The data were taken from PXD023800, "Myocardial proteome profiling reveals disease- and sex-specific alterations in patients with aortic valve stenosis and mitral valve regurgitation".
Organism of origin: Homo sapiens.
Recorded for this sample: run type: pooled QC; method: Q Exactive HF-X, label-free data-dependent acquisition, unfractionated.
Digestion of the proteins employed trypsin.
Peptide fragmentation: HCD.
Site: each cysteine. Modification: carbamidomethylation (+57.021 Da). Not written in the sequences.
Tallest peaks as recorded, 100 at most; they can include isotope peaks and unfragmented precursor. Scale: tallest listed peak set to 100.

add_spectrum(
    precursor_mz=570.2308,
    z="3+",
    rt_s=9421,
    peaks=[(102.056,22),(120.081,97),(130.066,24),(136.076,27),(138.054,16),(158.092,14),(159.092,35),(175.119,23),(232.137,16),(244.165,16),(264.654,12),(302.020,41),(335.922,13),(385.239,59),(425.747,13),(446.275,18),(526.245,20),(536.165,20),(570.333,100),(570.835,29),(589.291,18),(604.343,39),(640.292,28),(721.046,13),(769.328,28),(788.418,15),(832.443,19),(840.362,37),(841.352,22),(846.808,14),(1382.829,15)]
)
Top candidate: AM(+15.99)DSDWFAENYMGR
Certainty: firm
Mods: oxidation on M2
Formula: C73H101N19O25S2
Precursor mass error: +2.8 ppm
Share of listed intensity explained: 43%
Taxon: Homo sapiens
Neutral mass: 1707.671 Da
Residues whose order the peaks leave open: A1-D5, W6-F7, Y11-M12
Marked peaks: 175.12 y1, 232.14 y2, 526.25 y4, 640.29 y5, 769.33 y6, 840.36 y7, 536.17 b5, 158.09 y1-NH3, 102.06 imm. E, 120.08 imm. F, 136.08 imm. Y, 159.09 imm. W